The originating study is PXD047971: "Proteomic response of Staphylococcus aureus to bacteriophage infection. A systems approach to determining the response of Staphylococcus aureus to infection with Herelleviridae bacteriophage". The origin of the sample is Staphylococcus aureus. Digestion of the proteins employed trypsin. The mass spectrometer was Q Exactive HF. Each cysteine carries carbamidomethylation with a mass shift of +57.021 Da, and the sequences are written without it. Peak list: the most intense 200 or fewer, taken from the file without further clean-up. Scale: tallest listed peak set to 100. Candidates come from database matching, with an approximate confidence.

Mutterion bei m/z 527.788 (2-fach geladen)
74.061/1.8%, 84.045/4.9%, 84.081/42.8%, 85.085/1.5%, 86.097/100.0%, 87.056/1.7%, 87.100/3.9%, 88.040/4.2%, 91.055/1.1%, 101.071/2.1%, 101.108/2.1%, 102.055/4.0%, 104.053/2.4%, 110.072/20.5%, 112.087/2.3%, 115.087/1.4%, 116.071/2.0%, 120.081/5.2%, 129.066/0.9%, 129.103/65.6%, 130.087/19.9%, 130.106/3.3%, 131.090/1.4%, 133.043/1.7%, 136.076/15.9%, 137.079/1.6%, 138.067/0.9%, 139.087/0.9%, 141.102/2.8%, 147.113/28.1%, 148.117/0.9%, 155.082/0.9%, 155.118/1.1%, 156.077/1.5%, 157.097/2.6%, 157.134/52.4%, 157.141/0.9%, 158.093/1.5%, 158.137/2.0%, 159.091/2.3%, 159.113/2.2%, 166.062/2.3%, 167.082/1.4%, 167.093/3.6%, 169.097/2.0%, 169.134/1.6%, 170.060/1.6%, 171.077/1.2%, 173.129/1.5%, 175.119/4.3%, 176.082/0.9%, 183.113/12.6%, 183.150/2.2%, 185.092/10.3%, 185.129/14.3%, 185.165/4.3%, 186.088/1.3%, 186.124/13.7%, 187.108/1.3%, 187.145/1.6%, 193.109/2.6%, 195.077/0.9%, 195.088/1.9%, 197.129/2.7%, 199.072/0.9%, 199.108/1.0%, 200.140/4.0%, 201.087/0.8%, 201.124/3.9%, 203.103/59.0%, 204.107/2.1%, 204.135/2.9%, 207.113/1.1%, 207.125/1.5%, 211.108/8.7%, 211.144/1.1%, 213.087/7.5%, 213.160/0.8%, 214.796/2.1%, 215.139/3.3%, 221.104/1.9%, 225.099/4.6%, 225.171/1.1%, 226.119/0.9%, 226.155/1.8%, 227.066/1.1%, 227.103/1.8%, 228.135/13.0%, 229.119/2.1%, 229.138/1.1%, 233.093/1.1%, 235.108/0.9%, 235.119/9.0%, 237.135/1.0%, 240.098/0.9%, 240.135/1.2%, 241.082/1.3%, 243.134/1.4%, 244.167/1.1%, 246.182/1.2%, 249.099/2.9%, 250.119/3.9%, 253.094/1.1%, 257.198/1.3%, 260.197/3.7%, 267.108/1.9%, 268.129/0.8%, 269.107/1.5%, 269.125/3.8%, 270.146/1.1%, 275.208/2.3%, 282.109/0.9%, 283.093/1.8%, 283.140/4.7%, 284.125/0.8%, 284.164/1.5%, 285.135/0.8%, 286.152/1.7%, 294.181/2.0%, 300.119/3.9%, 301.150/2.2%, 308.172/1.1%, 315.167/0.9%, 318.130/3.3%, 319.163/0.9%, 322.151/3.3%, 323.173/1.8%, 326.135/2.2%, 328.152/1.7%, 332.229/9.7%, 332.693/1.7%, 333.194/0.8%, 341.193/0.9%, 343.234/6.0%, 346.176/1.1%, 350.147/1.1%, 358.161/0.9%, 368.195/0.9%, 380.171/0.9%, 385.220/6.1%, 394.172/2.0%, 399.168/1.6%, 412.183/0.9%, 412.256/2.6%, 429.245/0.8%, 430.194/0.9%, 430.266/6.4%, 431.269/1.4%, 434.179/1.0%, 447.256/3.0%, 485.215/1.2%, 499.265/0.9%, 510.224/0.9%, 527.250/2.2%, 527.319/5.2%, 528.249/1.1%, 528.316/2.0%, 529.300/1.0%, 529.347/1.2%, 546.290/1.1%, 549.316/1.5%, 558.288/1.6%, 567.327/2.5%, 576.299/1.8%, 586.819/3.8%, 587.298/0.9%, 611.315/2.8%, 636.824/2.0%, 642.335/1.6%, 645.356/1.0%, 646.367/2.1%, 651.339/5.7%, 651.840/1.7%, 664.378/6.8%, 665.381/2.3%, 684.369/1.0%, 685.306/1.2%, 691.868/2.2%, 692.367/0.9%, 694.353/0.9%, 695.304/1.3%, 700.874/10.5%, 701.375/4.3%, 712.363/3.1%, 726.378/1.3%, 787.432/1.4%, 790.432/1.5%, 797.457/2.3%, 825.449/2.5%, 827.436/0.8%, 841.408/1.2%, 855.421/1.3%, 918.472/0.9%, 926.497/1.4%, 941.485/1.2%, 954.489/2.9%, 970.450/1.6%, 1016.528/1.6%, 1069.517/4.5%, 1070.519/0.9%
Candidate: INYPHSPVK
Confidence: high
Could also be: -
Mods: none | Calculated monoisotopic mass: 1053.5607 Da | Matched intensity: 44% | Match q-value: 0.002 | Protein: Acetate kinase (ackA, Q931P6) | Location: 369-377 | Species: Staphylococcus aureus | Termini: one end was not made by the enzyme
Peak assignments:
- 147.113: y1
- 246.182: y2
- 343.234: y3
- 430.266: y4
- 567.327: y5
- 284.164: y5^2
- 664.378: y6
- 332.693: y6^2
- 827.436: y7
- 941.485: y8
- 228.135: b2
- 129.103: y1-18
- 130.087: y1-17
- 412.256: y4-18
- 207.125: y4-17^2
- 549.316: y5-18
- 646.367: y6-18
- 211.108: b2-17
- 200.140: a2
- 322.151: internal-PHS
- 485.215: internal-YPHS
- 84.081: Imm-K-17
- 86.097: Imm-L/I
- 87.056: Imm-N
- 101.108: Imm-K
- 110.072: Imm-H
- 136.076: Imm-Y
- 85.085: Imm-K-17+i
- 87.100: Imm-L/I+i
- 130.106: y1-18+i
- 131.090: y1-17+i
- 137.079: Imm-Y+i
- 148.117: y1+i
- 229.138: b2+i
- 333.194: y6^2+i
- 431.269: y4+i
- 665.381: y6+i